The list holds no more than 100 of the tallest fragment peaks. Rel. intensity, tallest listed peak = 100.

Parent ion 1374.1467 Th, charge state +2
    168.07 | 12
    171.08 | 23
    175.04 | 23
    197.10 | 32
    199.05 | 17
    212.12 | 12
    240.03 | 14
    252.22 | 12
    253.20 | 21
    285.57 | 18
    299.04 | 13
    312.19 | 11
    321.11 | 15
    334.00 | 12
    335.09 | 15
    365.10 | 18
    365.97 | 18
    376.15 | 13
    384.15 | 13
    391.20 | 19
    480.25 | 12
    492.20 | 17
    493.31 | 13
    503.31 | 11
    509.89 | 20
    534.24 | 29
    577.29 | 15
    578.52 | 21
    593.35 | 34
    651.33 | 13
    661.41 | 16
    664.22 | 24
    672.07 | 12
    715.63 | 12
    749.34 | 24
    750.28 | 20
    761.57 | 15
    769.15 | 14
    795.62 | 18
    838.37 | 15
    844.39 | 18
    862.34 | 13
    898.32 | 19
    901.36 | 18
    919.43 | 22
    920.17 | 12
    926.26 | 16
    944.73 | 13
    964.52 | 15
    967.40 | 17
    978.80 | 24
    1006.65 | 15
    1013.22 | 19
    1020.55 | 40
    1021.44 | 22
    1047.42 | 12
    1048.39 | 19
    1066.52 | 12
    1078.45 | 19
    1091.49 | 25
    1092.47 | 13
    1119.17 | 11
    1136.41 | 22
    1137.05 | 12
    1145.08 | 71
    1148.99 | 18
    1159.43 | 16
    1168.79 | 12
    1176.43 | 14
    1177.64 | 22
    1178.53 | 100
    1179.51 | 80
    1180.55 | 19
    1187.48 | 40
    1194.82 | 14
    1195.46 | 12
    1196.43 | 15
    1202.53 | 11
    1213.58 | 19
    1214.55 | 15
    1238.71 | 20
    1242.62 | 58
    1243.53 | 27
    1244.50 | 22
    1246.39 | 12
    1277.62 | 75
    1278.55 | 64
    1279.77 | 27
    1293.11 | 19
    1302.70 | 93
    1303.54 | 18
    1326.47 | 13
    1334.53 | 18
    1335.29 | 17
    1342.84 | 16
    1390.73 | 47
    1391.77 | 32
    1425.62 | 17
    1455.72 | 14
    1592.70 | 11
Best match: LTTPTYGDLNHLVSATM(ox)S(ph)GVTTCLR (0.50) / LTTPTYGDLNHLVS(ph)ATM(ox)SGVTTCLR (0.30) / LTTPTYGDLNHLVSAT(ph)M(ox)SGVTTCLR (0.10)
These differ only in where the modification sits.
Assignments, assuming the first: y1 175.04; b2-H2O 197.10; y3 391.20; y4 492.20; y5 593.35; y7 749.34; y8-H2O 898.32; y10-H3PO4 1066.52; b11-H2O 1195.46; b11-NH3 1196.43; b11 1213.58; b11+i 1214.55; b12 1326.47; b13 1425.62

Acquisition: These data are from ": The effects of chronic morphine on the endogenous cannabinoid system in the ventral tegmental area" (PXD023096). The biological source of the sample is Rattus norvegicus. Conditions of this sample: strain: Sprague Dawley; material: ventral tegmental area tissue; extract: RIPA lysate, SDS-PAGE in-gel trypsin digest. The instrument in this experiment was Orbitrap Fusion Lumos. The fragment scans are low resolution (about ±0.5 m/z).